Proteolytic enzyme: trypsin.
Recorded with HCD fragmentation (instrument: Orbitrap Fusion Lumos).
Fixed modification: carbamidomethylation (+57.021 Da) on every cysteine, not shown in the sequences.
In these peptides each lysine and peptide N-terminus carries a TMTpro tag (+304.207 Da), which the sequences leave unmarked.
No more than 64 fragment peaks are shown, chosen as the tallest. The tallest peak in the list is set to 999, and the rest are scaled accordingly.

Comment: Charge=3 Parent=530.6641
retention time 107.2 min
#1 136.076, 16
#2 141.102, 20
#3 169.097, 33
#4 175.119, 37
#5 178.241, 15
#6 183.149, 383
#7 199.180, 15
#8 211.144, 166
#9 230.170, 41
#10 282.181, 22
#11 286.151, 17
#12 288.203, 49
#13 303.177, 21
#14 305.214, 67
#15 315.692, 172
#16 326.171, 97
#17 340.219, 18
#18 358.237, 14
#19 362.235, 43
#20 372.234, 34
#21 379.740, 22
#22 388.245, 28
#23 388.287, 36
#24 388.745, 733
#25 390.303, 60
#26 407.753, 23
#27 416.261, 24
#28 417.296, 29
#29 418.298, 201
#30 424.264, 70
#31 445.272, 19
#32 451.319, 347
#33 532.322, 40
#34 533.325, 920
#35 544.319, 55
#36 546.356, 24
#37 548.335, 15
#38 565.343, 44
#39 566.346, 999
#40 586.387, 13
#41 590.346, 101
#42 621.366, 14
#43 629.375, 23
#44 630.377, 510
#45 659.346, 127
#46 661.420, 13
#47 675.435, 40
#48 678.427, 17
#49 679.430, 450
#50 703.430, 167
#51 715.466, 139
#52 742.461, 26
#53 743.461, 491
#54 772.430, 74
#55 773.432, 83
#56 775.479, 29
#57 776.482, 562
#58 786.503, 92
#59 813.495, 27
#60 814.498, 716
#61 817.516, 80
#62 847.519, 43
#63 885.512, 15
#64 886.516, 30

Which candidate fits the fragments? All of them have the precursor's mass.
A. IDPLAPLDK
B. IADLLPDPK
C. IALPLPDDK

IDPLAPLDK, labeled A. b and y ions matched in the spectrum: 13 for A, 2 for B and 3 for C.

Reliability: 0.99
Peak identities:
- 566.35: y2
- 533.33: b2
- 388.75: y4++
- 814.50: b5
- 776.48: y4
- 630.38: b3
- 743.46: b4
- 679.43: y3
- 183.15: internal PL-CO
- 451.32: y1
- 418.30: b1
- 211.14: internal PL
- 715.47: a4
- 326.17: internal DPL
- 786.50: a5
- 424.26: y5++
- 305.21: whole tag
- 390.30: a1
- 847.52: y5
- 169.10: internal AP
- 282.18: internal PLA
- 379.74: y4-H2O++
- 141.10: internal AP-CO
- 340.22: y3++
- 548.34: y2-H2O
- 661.42: y3-H2O